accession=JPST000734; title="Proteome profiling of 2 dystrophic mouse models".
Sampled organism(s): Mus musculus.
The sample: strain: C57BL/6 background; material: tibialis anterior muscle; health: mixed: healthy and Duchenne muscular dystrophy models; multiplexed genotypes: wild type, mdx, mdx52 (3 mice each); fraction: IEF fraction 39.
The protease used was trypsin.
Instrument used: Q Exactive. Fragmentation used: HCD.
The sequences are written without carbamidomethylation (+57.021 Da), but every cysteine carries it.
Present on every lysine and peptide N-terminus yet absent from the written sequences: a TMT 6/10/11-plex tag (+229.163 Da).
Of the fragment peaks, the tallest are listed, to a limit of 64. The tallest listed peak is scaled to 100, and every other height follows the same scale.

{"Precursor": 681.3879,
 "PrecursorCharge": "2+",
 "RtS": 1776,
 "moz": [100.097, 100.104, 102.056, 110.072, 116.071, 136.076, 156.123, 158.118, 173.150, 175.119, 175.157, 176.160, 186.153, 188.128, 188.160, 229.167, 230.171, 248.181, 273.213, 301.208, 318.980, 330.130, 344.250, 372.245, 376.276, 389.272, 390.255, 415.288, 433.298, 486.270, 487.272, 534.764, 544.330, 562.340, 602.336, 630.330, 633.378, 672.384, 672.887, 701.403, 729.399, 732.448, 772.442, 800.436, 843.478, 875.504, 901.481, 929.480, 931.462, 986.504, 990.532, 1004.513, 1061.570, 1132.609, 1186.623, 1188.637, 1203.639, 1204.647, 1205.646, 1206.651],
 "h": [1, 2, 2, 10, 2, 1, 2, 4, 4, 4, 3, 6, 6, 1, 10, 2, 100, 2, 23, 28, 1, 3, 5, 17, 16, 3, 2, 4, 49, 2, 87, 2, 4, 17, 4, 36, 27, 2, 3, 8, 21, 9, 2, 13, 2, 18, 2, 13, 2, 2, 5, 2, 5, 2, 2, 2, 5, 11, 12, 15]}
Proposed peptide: AADE[+14.0157]VAEGK (0.90)
Calculated mass: 1360.7604 Da
Precursor error: +0.6 ppm
Explained intensity: 81%
Bonds covered: 8 of 8
Source protein: Fumarate hydratase, mitochondrial (Fh, P97807)
Residues: 120-128
Species: Mus musculus
Order not shown by the fragments: none
Labelled peaks:
102.056  imm. E
230.171  intact tag
273.213  a1
301.208  b1
330.130  int ADE[+14.0157]
344.250  a2
372.245  b2
376.276  y1
415.288  y2-H2O
433.298  y2
487.272  b3
544.330  y3-H2O
562.340  y3
602.336  a4
630.330  b4
633.378  y4
672.384  precursor-H2O^2
672.887  precursor-H2O^2 isotope
701.403  a5
729.399  b5
732.448  y5
772.442  a6
800.436  b6
875.504  y6
901.481  a7
929.480  b7
986.504  b8
990.532  y7
1061.570  y8